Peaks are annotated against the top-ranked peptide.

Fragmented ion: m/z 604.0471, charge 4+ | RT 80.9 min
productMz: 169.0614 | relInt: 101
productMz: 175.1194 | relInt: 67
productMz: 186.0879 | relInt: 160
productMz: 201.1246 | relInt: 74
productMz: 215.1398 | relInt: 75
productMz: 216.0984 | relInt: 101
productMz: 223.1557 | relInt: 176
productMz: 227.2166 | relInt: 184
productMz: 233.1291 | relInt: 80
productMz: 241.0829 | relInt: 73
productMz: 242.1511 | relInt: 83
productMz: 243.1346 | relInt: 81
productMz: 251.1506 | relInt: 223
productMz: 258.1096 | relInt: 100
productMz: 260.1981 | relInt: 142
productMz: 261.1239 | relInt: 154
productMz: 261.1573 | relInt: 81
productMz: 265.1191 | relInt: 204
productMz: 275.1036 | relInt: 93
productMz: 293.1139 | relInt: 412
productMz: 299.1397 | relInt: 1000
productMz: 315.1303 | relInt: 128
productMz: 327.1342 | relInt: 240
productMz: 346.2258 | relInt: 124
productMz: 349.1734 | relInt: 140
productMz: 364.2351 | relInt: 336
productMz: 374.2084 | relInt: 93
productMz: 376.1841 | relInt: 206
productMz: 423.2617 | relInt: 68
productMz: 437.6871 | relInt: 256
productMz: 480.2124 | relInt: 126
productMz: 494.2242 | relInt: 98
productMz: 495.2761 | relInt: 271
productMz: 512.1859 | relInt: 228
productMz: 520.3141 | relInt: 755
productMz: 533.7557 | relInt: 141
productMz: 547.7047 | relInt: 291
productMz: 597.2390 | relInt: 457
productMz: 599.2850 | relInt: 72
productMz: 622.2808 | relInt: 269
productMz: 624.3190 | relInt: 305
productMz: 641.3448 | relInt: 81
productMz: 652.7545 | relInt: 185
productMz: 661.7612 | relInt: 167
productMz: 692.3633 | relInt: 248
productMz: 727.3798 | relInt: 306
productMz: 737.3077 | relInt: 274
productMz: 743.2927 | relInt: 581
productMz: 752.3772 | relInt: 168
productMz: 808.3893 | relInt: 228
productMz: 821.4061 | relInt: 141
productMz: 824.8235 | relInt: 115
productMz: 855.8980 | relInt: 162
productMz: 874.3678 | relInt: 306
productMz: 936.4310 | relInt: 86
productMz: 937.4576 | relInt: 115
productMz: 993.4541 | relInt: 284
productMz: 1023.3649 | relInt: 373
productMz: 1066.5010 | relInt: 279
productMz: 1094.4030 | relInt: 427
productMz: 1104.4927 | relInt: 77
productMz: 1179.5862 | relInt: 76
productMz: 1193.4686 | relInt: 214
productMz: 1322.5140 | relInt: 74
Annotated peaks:
m/z 260.1981: y2
m/z 423.2617: y3
m/z 520.3141: y4
m/z 692.3633: y6
m/z 821.4061: y7
m/z 936.4310: y8
m/z 993.4541: y9
m/z 251.1506: b2
m/z 364.2351: b3
m/z 495.2761: b4
m/z 624.3190: b5
m/z 752.3772: b6
m/z 937.4576: b8
m/z 1066.5010: b9
m/z 533.7557: b9²⁺
m/z 1179.5862: b10
m/z 1104.4927: y10-NH3
m/z 346.2258: b3-H2O
m/z 223.1557: a2
m/z 315.1303: int. EQG
m/z 374.2084: int. PYL
Best match: HIIMEQGQEILQGDEGDPYLK
Est. probability: 99%
Monoisotopic mass: 2412.1631 Da | Matched intensity: 32% | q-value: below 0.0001

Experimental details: The biological material was derived from Danio rerio. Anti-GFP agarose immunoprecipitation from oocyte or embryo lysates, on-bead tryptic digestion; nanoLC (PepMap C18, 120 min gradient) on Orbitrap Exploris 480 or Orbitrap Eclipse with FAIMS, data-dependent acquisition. For digestion, trypsin was used. Which fragmentation method? HCD.